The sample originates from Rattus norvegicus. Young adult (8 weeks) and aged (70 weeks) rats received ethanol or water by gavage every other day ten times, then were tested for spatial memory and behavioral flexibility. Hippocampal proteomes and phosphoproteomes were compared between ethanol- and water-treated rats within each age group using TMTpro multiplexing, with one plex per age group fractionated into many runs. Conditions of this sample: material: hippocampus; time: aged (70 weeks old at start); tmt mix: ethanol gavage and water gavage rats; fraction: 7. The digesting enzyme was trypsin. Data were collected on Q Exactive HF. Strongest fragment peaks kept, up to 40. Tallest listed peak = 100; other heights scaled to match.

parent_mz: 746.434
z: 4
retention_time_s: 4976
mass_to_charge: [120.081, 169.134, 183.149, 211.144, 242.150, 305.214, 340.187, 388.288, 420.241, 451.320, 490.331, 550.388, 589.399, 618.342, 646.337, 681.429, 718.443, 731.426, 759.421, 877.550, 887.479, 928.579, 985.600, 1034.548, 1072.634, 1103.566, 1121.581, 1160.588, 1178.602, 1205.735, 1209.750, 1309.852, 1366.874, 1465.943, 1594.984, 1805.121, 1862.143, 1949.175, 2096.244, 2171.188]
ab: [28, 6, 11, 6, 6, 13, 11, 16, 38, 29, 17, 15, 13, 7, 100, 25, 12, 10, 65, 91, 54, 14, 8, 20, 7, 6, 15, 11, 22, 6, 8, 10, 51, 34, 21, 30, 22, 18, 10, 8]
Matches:
  [TMTpro]-DPEIQFSGPLEVGK[TMTpro]PVMVK[TMTpro] 0.99
Mods: a TMTpro tag on the N-terminus, a TMTpro tag on K14 and a TMTpro tag on K19; Chemical formula: C118[13C]21H227N25[15N]6O37S; Calculated mass: 2981.7082 Da; Bond coverage: 15 of 18; From protein: Vascular cell adhesion protein 1 (Vcam1, P29534); Location: 118-136; Organism: Rattus norvegicus; Precursor neutral mass: 2981.707 Da; Residues the ladder does not order: P2-E3, P9-L10, P15-V16
Peak labels: y1 (451.320) | y2 (550.388) | y3 (681.429) | y5 (877.550) | y6 (1309.852) | y7 (1366.874) | y8 (1465.943) | y9 (1594.984) | y11 (1805.121) | y12 (1862.143) | y13 (1949.175) | y14 (2096.244) | b1 (420.241) | b3 (646.337) | b4 (759.421) | b5 (887.479) | b6 (1034.548) | b7 (1121.581) | b8 (1178.602) | b7-18 (1103.566) | b8-18 (1160.588) | a3 (618.342) | a4 (731.426) | int. PL-28 (183.149) | int. PL (211.144) | int. IQ (242.150) | int. PEI (340.187) | int. GK[TMTpro] (490.331) | int. VGK[TMTpro] (589.399) | int. EVGK[TMTpro] (718.443) | int. PLEVGK[TMTpro] (928.579) | imm(F) (120.081) | cleaved tag (305.214)